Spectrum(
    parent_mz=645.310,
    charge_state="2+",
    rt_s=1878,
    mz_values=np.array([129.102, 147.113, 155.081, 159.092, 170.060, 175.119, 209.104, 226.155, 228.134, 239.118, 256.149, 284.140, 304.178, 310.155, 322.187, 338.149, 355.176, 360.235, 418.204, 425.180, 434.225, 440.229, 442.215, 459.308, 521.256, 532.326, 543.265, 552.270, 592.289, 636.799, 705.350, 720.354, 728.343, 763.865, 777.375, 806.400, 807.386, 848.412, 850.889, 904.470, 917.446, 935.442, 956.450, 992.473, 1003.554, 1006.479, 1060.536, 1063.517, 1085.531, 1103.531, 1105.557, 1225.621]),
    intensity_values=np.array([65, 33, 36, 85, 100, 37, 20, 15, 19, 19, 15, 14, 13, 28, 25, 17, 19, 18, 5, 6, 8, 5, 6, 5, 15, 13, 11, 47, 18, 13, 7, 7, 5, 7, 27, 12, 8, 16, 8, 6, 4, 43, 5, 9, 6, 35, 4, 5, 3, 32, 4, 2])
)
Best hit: WPASAGQASATDK
ID confidence: 99%
PTMs: none
Elemental formula: C55H84N16O20
Theoretical neutral mass: 1288.6048 Da
Share of listed intensity explained: 50%
Backbone bonds with an ion: 10 of 12
Protein match: Lysine-specific demethylase 5B (Kdm5b, Q80Y84)
Residues: 1291-1303
Protein's organism: Mus musculus
Measured neutral mass: 1288.605 Da
Order taken from the database: A10-D12
Fragment assignments:
m/z 129.102: y1-H2O
m/z 147.113: y1
m/z 159.092: Imm-W
m/z 284.140: b2
m/z 355.176: b3
m/z 434.225: y4
m/z 521.256: y5
m/z 543.265: y12-H2O(2+)
m/z 552.270: y12(2+)
m/z 592.289: y6
m/z 636.799: p-NH3(2+)
m/z 720.354: y7
m/z 777.375: y8
m/z 848.412: y9
m/z 935.442: y10
m/z 1006.479: y11
m/z 1085.531: y12-H2O
m/z 1103.531: y12

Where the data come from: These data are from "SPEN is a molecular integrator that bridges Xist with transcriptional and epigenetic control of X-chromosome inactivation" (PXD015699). organism=Mus musculus. The sample: material: nuclear extract; extract: GFP-trap immunoprecipitate. Protein digestion was performed with trypsin. These are HCD spectra acquired on Q Exactive HF-X.